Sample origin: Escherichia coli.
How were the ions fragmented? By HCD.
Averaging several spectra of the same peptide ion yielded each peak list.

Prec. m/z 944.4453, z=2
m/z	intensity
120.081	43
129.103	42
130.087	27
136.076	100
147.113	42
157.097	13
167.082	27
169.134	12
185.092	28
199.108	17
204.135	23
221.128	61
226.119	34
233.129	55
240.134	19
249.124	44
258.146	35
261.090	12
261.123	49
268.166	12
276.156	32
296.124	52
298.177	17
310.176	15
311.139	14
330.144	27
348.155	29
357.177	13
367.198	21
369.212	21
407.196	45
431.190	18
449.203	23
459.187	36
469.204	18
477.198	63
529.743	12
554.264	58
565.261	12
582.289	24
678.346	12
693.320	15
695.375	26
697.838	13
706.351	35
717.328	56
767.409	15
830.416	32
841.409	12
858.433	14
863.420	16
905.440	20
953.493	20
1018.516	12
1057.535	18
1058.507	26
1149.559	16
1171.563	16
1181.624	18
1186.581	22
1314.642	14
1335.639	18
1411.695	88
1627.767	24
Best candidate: YPSEPQENLLYFMEK 0.98
Elemental formula: C87H126N18O27S; Monoisotopic mass: 1886.8761 Da; Matched intensity: 68%; Backbone bonds with an ion: 12 of 14; From protein: Uncharacterized protein YcgB (ycgB, P29013); Taxon: Escherichia coli; Stretches of unproven order: Y1-P2, N8-L9
Identified fragments: imm(F) at 120.081; y1-H2O at 129.103; y1-NH3 at 130.087; imm(Y) at 136.076; y1 at 147.113; internal-PS-CO at 157.097; internal-PS-H2O at 167.082; internal-PS at 185.092; internal-PQ at 226.119; a2 at 233.129; y2-H2O at 258.146; internal-ME at 261.090; b2 at 261.123; y2 at 276.156; internal-YF at 311.139; b3-H2O at 330.144; b3 at 348.155; internal-ENL at 357.177; y3 at 407.196; a4 at 449.203; b4-H2O at 459.187; internal-PQEN at 469.204; b4 at 477.198; y4 at 554.264; internal-PQENL at 582.289; internal-PQENLL at 695.375; y11-NH3++ at 697.838; y11++ at 706.351; y5 at 717.328; y6 at 830.416; y8 at 1057.535; b10 at 1171.563; y9 at 1186.581; y10 at 1314.642; y11 at 1411.695; y13 at 1627.767